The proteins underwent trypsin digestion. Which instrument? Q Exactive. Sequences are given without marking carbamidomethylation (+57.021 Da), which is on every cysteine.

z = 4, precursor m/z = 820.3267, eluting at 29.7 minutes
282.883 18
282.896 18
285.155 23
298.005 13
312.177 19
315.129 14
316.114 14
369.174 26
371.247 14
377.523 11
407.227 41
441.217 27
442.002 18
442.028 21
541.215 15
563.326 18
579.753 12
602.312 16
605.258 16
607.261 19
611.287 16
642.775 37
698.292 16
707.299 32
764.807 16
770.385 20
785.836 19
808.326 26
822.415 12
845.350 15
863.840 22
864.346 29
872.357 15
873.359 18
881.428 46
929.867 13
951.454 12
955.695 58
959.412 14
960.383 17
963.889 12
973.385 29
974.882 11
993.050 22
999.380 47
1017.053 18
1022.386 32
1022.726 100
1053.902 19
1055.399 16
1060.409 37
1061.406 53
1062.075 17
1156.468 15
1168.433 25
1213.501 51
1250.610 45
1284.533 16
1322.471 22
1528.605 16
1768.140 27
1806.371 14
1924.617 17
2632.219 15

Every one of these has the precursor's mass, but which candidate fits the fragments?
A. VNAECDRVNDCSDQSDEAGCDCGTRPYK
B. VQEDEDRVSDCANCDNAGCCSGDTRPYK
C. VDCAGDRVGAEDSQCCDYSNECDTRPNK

It's A: VNAECDRVNDCSDQSDEAGCDCGTRPYK. Matching the b and y ions to the spectrum gives 21 for A, 5 for B and 1 for C.

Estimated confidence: 0.99
What each peak is:
y26+++ M+1 1022.726
y24+++ 955.695
y10 1213.501
y7 881.428
y3 407.227
y27+++ 1060.409
y11++ 642.775
y26+++ 1022.386
y12++ 707.299
y17++ 973.385
y15-NH3++ M+1 864.346
y7++ 441.217
y14++ 808.326
b3 285.155
y15-NH3++ 863.840
y10++ 607.261
y4 563.326
y12-H2O++ 698.292
y13 1528.605
y13++ 764.807
y11 1284.533
b7 845.350
y15++ 872.357
y9 1156.468
int DEA 316.114
int NAE 315.129
y16++ 929.867